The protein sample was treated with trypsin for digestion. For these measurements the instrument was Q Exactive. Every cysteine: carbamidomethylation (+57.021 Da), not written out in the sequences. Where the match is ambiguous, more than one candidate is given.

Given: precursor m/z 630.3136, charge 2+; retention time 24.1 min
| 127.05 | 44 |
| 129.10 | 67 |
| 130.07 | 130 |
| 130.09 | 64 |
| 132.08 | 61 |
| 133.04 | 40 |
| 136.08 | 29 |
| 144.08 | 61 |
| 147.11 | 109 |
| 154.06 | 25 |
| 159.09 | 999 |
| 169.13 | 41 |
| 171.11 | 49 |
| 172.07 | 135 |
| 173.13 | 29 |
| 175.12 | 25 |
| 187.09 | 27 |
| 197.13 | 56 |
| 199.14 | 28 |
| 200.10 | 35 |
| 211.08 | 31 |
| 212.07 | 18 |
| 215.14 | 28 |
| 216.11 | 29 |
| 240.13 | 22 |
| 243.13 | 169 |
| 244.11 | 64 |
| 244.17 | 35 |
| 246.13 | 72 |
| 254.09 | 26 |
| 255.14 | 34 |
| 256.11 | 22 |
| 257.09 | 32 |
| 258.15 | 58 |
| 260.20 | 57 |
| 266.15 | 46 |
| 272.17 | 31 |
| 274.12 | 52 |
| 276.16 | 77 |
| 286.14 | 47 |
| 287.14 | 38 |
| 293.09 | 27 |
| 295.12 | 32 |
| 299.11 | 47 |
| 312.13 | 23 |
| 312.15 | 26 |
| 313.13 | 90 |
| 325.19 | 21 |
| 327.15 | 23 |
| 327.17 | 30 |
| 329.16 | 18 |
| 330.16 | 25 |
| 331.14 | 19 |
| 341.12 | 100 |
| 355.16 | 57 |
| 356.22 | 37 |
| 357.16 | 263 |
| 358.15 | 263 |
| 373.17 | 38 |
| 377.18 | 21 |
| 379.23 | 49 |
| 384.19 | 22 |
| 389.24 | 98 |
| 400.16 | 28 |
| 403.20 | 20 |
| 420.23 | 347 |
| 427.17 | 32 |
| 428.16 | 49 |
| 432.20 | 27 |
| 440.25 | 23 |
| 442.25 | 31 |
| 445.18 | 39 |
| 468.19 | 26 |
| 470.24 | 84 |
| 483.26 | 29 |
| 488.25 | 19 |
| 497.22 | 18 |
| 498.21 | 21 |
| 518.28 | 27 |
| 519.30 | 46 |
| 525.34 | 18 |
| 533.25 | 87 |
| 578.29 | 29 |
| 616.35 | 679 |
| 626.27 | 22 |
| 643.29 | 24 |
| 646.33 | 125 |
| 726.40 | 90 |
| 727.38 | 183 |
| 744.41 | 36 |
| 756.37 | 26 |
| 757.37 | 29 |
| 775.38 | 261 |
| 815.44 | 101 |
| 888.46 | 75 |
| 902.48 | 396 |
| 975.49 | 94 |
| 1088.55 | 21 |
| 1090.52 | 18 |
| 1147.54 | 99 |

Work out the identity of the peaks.
129.10 y_1-H2O+, 130.09 y_1-NH3+, 133.04 C(cam) immonium, 144.08 a_2+, 147.11 y_1+, 154.06 b_2-H2O+, 159.09 W immonium, 169.13 internal-PV-CO, 172.07 b_2+, 197.13 internal-PV, 200.10 internal-AQ, 216.11 internal-GW-CO, 244.11 internal-GW, 256.11 internal-WS-H2O, 260.20 y_2+, 274.12 internal-WS, 287.14 internal-SAQ, 313.13 internal-GWS-H2O, 325.19 internal-QPV, 330.16 a_3+, 331.14 internal-GWS, 341.12 b_3-NH3+, 357.16 internal-PVC, 358.15 b_3+, 384.19 internal-SAQP, 403.20 y_3-NH3+, 420.23 y_3+, 427.17 b_4-H2O+, 428.16 b_4-NH3+, 445.18 b_4+, 470.24 internal-PVCI, 498.21 b_5-H2O+, 519.30 y_4+, 616.35 y_5+, 626.27 b_6-H2O+, 727.38 y_6-NH3+, 744.41 y_6+, 815.44 y_7+, 902.48 y_8+, 1088.55 y_9+

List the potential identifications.
- NGWSAQPVCIK 0.99

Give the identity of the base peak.
Peak at m/z 159.09, assigned W immonium: the immonium ion of tryptophan.

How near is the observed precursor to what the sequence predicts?
Error -0.2 ppm vs. calculated m/z 630.3137.